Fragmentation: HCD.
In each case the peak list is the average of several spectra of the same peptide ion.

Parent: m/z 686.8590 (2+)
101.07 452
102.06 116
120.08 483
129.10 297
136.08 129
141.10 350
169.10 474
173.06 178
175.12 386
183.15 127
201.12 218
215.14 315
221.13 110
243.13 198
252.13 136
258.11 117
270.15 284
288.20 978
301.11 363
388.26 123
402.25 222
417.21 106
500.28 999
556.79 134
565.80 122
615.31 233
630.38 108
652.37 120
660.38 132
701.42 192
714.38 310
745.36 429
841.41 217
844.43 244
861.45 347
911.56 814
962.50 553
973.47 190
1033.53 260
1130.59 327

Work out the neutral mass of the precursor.
Result 1371.703 Da; calc: (m/z − 1.00728) × 2.

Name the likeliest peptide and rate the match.
LEPATFVDPDLR, near certain, 99%

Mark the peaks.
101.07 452 unassigned
102.06 116 immonium E
120.08 483 immonium F
129.10 297 unassigned
136.08 129 unassigned
141.10 350 internal PA-CO
169.10 474 internal PA
173.06 178 unassigned
175.12 386 y1
183.15 127 unassigned
201.12 218 unassigned
215.14 315 a2
221.13 110 unassigned
243.13 198 b2
252.13 136 internal PAT-H2O
258.11 117 unassigned
270.15 284 internal PAT
288.20 978 y2
301.11 363 unassigned
388.26 123 unassigned
402.25 222 unassigned
417.21 106 internal PATF
500.28 999 y4
556.79 134 y10-H2O^2
565.80 122 y10^2
615.31 233 y5
630.38 108 unassigned
652.37 120 unassigned
660.38 132 unassigned
701.42 192 unassigned
714.38 310 y6
745.36 429 unassigned
841.41 217 unassigned
844.43 244 y7-NH3
861.45 347 y7
911.56 814 unassigned
962.50 553 y8
973.47 190 unassigned
1033.53 260 y9
1130.59 327 y10

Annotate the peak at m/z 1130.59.
The ion at m/z 1130.59 is y10, corresponding to the last 10 residues (PATFVDPDLR), charge 1+.

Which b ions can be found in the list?
b2.

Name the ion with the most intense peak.
The ion y4 gives the peak at m/z 500.28; it corresponds to the last 4 residues (PDLR), charge 1+.